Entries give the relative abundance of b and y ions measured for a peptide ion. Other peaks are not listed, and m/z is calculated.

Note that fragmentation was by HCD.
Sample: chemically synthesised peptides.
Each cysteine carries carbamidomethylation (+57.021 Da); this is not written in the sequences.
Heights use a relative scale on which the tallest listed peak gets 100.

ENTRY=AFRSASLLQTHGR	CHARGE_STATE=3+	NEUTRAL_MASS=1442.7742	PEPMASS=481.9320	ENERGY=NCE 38
n | m/z | Abundance | label
1 | 175.119 | 54 | y1
2 | 185.103 | 13 | y3^2+
3 | 219.113 | 6 | b2
4 | 232.140 | 35 | y2
5 | 235.627 | 7 | y4^2+
6 | 356.198 | 2 | y6^2+
7 | 369.199 | 41 | y3
8 | 375.214 | 8 | b3
9 | 462.246 | 7 | b4
10 | 470.247 | 91 | y4
11 | 533.283 | 8 | b5
12 | 598.306 | 77 | y5
13 | 620.315 | 88 | b6
14 | 711.390 | 27 | y6
15 | 733.399 | 100 | b7
16 | 824.474 | 3 | y7
17 | 846.483 | 29 | b8
18 | 974.542 | 4 | b9
END

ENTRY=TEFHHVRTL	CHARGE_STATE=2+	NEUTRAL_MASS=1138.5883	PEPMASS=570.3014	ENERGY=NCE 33
n | m/z | Abundance | label
1 | 231.098 | 29 | b2
2 | 313.193 | 9 | y5^2+
3 | 381.722 | 43 | y6^2+
4 | 389.251 | 22 | y3
5 | 454.230 | 11 | b7^2+
6 | 455.256 | 25 | y7^2+
7 | 488.319 | 39 | y4
8 | 504.754 | 8 | b8^2+
9 | 515.225 | 10 | b4
10 | 519.778 | 9 | y8^2+
11 | 625.378 | 100 | y5
12 | 652.284 | 7 | b5
13 | 751.352 | 5 | b6
14 | 762.437 | 37 | y6
15 | 909.505 | 28 | y7
END

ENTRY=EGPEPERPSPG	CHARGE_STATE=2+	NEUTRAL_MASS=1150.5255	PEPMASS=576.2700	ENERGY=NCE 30
n | m/z | Abundance | label
1 | 173.092 | 26 | y2
2 | 187.071 | 1 | b2
3 | 260.124 | 1 | y3
4 | 284.124 | 5 | b3
5 | 357.177 | 4 | y4
6 | 370.190 | 22 | y7^2+
7 | 413.167 | 4 | b4
8 | 483.238 | 27 | y9^2+
9 | 511.749 | 4 | y10^2+
10 | 513.278 | 5 | y5
11 | 642.321 | 4 | y6
12 | 739.373 | 100 | y7
13 | 795.363 | 2 | b7
14 | 868.416 | 6 | y8
15 | 965.469 | 3 | y9
16 | 979.448 | 3 | b9
END

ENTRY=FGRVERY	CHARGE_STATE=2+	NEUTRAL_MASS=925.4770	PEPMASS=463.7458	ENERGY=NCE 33
n | m/z | Abundance | label
1 | 182.081 | 80 | y1
2 | 205.097 | 30 | b2
3 | 338.182 | 60 | y2
4 | 361.198 | 50 | b3
5 | 361.701 | 20 | y5^2+
6 | 373.209 | 70 | b6^2+
7 | 390.212 | 20 | y6^2+
8 | 460.267 | 20 | b4
9 | 467.225 | 40 | y3
10 | 566.293 | 100 | y4
11 | 589.309 | 90 | b5
END

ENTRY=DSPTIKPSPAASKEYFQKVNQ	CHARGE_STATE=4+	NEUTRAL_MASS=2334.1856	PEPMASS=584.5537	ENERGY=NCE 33
n | m/z | Abundance | label
1 | 147.076 | 100 | y1
2 | 203.066 | 50 | b2
3 | 261.119 | 37 | y2
4 | 360.188 | 6 | y3
5 | 382.208 | 1 | y6^2+
6 | 401.167 | 3 | b4
7 | 424.219 | 3 | y10^3+
8 | 488.283 | 17 | y4
9 | 497.764 | 4 | b10^2+
10 | 503.928 | 28 | y13^3+
11 | 565.290 | 6 | y15^3+
12 | 576.798 | 2 | b12^2+
13 | 592.309 | 7 | y9^2+
14 | 607.988 | 13 | y16^3+
15 | 616.341 | 17 | y5
16 | 635.825 | 8 | y10^2+
17 | 642.346 | 4 | b6
18 | 645.683 | 4 | y17^3+
19 | 671.344 | 16 | y11^2+
20 | 679.365 | 17 | y18^3+
21 | 692.365 | 24 | b19^3+
22 | 705.367 | 3 | b14^2+
23 | 706.862 | 16 | y12^2+
24 | 711.716 | 18 | y19^3+
25 | 730.379 | 5 | b20^3+
26 | 739.398 | 3 | b7
27 | 755.388 | 22 | y13^2+
28 | 763.410 | 12 | y6
29 | 798.904 | 6 | y14^2+
30 | 826.430 | 5 | b8
31 | 847.431 | 43 | y15^2+
32 | 911.478 | 7 | y16^2+
33 | 926.473 | 9 | y7
34 | 1055.516 | 6 | y8
END

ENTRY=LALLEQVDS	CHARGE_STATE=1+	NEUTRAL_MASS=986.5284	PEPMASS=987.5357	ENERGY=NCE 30
n | m/z | Abundance | label
1 | 185.128 | 36 | b2
2 | 221.077 | 9 | y2
3 | 298.213 | 100 | b3
4 | 320.145 | 4 | y3
5 | 411.297 | 25 | b4
6 | 448.204 | 13 | y4
7 | 540.339 | 27 | b5
8 | 577.246 | 3 | y5
9 | 668.398 | 26 | b6
10 | 690.330 | 3 | y6
11 | 767.466 | 13 | b7
12 | 803.415 | 2 | y7
13 | 882.493 | 3 | b8
END

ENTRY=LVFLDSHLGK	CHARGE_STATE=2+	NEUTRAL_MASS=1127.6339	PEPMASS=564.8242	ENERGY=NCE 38
n | m/z | Abundance | label
1 | 147.113 | 13 | y1
2 | 204.134 | 21 | y2
3 | 213.160 | 100 | b2
4 | 317.218 | 41 | y3
5 | 360.228 | 9 | b3
6 | 385.214 | 6 | y7^2+
7 | 454.277 | 30 | y4
8 | 458.748 | 4 | y8^2+
9 | 541.309 | 60 | y5
10 | 656.336 | 86 | y6
11 | 769.420 | 62 | y7
12 | 812.430 | 6 | b7
13 | 916.489 | 90 | y8
14 | 1015.557 | 11 | y9
END

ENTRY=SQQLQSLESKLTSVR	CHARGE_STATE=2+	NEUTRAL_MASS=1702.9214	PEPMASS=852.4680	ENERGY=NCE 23
n | m/z | Abundance | label
1 | 175.119 | 28 | y1
2 | 216.098 | 34 | b2
3 | 274.187 | 8 | y2
4 | 344.156 | 63 | b3
5 | 361.219 | 20 | y3
6 | 457.241 | 54 | b4
7 | 462.267 | 36 | y4
8 | 575.351 | 36 | y5
9 | 585.299 | 22 | b5
10 | 624.351 | 10 | y11^2+
11 | 672.331 | 13 | b6
12 | 680.893 | 36 | y12^2+
13 | 703.446 | 13 | y6
14 | 744.923 | 100 | y13^2+
15 | 785.415 | 12 | b7
16 | 790.478 | 51 | y7
17 | 808.952 | 10 | y14^2+
18 | 914.458 | 17 | b8
19 | 919.521 | 51 | y8
20 | 1032.605 | 30 | y9
21 | 1119.637 | 94 | y10
22 | 1242.669 | 16 | b11
23 | 1247.695 | 61 | y11
24 | 1343.717 | 16 | b12
25 | 1360.779 | 31 | y12
26 | 1488.838 | 8 | y13
END

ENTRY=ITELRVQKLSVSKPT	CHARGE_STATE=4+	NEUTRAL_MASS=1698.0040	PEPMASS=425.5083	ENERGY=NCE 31
n | m/z | Abundance | label
1 | 120.066 | 28 | y1
2 | 215.139 | 13 | b2
3 | 217.118 | 84 | y2
4 | 345.213 | 7 | y3
5 | 366.219 | 3 | y7^2+
6 | 430.266 | 7 | y8^2+
7 | 432.245 | 19 | y4
8 | 452.617 | 9 | y12^3+
9 | 484.798 | 46 | b8^2+
10 | 494.972 | 3 | b13^3+
11 | 495.631 | 28 | y13^3+
12 | 529.314 | 100 | y14^3+
13 | 531.314 | 16 | y5
14 | 618.346 | 53 | y6
15 | 621.880 | 6 | y11^2+
16 | 634.390 | 3 | b11^2+
17 | 678.422 | 14 | y12^2+
18 | 731.430 | 15 | y7
19 | 742.943 | 4 | y13^2+
20 | 859.525 | 4 | y8
END